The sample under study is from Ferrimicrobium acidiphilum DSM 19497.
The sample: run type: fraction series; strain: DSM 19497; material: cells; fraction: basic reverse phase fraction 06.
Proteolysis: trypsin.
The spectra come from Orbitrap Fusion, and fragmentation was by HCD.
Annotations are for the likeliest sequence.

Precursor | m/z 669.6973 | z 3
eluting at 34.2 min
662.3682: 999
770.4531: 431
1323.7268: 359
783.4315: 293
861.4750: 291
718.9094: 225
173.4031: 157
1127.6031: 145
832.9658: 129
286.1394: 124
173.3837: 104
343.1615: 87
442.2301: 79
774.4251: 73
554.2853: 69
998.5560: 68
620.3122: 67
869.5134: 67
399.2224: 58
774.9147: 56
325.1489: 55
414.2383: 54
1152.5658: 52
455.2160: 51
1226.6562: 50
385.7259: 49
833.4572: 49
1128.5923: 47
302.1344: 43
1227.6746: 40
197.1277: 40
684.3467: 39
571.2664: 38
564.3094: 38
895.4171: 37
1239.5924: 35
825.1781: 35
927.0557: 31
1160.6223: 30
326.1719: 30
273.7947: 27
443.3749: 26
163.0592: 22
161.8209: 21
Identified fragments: {"y11++": 662.3682, "y6+": 770.4531, "y11+": 1323.7268, "y13++": 783.4315, "y15++": 861.4750, "y12++": 718.9094, "y9+": 1127.6031, "y14++": 832.9658, "b3+": 286.1394, "b4+": 343.1615, "b5+": 442.2301, "y13-H2O++": 774.4251, "internal PVEEV": 554.2853, "y8+": 998.5560, "y7+": 869.5134, "internal LGVE": 399.2224, "y13-NH3++": 774.9147, "b4-H2O+": 325.1489, "internal PVEE": 455.2160, "y6++": 385.7259, "internal PV": 197.1277, "b6+": 571.2664, "y9++": 564.3094, "internal PVE": 326.1719}
Peptide: GDLGVEIPVEEVPIEQKR
Estimated confidence: 0.99
Modified residues: none
Monoisotopic mass: 2006.0684 Da
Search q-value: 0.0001
Protein: Pyruvate kinase (pyk, A0A0D8FYA1)
Residues: 248-265
Taxon: Ferrimicrobium acidiphilum
Neutral mass: 2006.070 Da
Order taken from the database: G1-L3, P8-V9, P13-R18